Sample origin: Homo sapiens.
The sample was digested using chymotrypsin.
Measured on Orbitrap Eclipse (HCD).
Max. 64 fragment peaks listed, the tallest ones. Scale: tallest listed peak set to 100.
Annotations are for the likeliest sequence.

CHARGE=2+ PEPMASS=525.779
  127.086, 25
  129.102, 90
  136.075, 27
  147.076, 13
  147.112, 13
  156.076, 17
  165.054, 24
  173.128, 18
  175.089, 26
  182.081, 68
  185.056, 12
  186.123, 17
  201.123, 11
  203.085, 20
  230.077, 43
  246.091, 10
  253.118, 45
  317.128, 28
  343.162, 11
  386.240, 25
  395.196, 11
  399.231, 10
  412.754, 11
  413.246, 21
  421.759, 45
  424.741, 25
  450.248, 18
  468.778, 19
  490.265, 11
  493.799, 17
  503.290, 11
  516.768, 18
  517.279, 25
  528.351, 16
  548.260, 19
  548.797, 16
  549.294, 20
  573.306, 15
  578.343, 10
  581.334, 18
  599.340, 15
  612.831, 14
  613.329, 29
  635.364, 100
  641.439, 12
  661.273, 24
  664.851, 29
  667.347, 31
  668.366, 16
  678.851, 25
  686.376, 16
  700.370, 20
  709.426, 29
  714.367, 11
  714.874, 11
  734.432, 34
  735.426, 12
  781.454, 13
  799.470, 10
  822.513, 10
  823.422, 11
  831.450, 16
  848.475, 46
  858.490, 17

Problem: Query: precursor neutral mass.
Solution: 1049.543 Da, from (m/z − 1.00728) × 2.

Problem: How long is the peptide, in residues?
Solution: It contains 10 residues.

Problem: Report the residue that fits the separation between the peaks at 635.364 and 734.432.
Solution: The interval measures 99.068 and matches valine (V), residue mass 99.068.

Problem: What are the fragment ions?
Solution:
  175.089 a2
  203.085 b2
  317.128 b3
  424.741 y8^2
  450.248 y4
  490.265 y9^2
  578.343 y5
  635.364 y6
  734.432 y7
  831.450 y8-17
  848.475 y8

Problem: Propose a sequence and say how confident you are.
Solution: {"AMNVGKARGF": 0.99}
Probable co-eluting peptide: DNLKKSIAY [z=2] - y1 182.081, b2 230.077, y2 253.118, b3 343.162, y5 581.334, y6 709.426, b7 799.470, y7 822.513